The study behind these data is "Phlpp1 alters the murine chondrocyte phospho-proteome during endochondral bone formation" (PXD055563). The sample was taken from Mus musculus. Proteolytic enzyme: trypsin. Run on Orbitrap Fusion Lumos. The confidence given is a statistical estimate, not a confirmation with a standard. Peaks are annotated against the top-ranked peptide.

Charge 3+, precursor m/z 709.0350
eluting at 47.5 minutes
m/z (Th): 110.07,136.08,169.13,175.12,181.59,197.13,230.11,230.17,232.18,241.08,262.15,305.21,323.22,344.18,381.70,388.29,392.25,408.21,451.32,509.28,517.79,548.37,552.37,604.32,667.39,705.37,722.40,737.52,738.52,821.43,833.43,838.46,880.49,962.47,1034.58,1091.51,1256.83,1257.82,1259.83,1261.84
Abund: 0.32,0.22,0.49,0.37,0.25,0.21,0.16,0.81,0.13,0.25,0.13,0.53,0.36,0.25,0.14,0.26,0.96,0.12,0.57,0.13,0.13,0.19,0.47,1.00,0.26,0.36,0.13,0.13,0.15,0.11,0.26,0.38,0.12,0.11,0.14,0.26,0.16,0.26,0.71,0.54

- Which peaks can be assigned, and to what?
  604.32 → b3
392.25 → b1
451.32 → y1
305.21 → whole tag
169.13 → internal-PV-CO
552.37 → y2
838.46 → y5
705.37 → b4
833.43 → b5
1091.51 → b7
667.39 → y3
197.13 → internal-PV
230.11 → internal-TQ
1034.58 → y7
509.28 → y7-NH3(2+)
517.79 → y7(2+)
821.43 → y5-NH3
962.47 → b6

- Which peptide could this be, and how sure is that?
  {"(tmtpro)-SPDTQEEPVGNDTK(tmtpro)": "99%"}

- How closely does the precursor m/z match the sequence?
  Compared with the calculated m/z (709.0350), the error amounts to 0.0 ppm.

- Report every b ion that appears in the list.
  b1, b3, b4, b5, b6 and b7.